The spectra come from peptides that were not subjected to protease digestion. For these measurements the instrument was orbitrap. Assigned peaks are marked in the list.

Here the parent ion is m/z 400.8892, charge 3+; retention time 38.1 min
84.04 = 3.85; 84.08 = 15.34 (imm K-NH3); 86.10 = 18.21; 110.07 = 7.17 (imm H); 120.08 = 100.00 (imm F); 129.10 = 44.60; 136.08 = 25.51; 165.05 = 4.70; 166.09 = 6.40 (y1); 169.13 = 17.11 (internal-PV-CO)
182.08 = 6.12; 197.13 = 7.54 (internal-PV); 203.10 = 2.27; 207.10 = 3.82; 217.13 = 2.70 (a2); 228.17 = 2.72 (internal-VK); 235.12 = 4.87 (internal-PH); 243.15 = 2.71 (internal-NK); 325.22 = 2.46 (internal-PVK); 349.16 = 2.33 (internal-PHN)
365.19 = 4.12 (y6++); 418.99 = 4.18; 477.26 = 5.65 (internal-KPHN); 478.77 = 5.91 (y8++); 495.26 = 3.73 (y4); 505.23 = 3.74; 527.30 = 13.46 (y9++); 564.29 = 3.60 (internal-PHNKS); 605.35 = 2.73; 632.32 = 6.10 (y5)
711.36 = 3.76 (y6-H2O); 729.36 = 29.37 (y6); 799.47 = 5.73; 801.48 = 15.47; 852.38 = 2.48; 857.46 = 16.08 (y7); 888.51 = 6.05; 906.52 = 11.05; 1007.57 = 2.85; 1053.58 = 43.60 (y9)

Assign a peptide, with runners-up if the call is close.
FPVKPHNKSF - very strong